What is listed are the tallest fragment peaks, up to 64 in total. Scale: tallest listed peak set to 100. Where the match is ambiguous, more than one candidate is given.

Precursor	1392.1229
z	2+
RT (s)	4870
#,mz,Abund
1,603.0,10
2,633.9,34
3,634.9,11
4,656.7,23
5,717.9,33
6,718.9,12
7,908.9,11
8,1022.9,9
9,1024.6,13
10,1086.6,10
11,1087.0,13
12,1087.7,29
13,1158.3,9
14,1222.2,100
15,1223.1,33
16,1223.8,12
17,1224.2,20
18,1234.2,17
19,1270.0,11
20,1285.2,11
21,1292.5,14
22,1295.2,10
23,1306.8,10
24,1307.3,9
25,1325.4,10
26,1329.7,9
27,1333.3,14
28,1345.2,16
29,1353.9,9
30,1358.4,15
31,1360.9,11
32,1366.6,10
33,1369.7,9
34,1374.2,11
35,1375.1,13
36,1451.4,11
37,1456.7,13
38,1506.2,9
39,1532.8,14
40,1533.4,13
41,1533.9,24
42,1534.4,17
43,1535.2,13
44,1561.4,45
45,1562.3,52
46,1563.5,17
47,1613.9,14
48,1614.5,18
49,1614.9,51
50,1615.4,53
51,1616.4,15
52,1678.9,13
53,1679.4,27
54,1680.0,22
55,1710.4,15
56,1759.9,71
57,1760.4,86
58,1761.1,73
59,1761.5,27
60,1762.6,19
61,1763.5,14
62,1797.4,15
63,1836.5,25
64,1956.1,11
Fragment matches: 633.9: y5; 1222.2: y10; 603.0: b3; 717.9: b4; 1234.2: b8; 1333.3: b9; 1561.4: b11; 634.9: y5 13C; 718.9: b4 13C; 1223.1: y10 13C; 1562.3: b11 13C
Call: (+229.16)-NC(+57.02)VDINEC(+57.02)VLN(+0.98)SLLC(+57.02)DNGQC(+57.02)R
Reliability: 0.30
Other possibilities: (+229.16)-NC(+57.02)VDINEC(+57.02)VLNSLLC(+57.02)DN(+0.98)GQC(+57.02)R (prob. 0.05); none of these (prob. 0.65)
Too few site-determining ions to place the modification firmly.
Observed mass: 2782.231 Da

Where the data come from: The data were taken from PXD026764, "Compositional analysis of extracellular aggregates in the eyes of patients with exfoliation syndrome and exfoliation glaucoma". The sample was obtained from Homo sapiens. Capsules decellularized, lysed in SDS, S-trap trypsin digestion, TMT 11-plex labeling, pH 9 reversed-phase step elution by ACN percentage, then low-pH C18 nanoLC on Orbitrap Fusion with MS3 reporter detection. Sample details: material: lens capsule; fraction: 21% acetonitrile elution step. Digestion of the proteins employed trypsin. Which instrument and fragmentation? Orbitrap Fusion and CID. Fragment masses are of low resolution, good to about 0.5 m/z.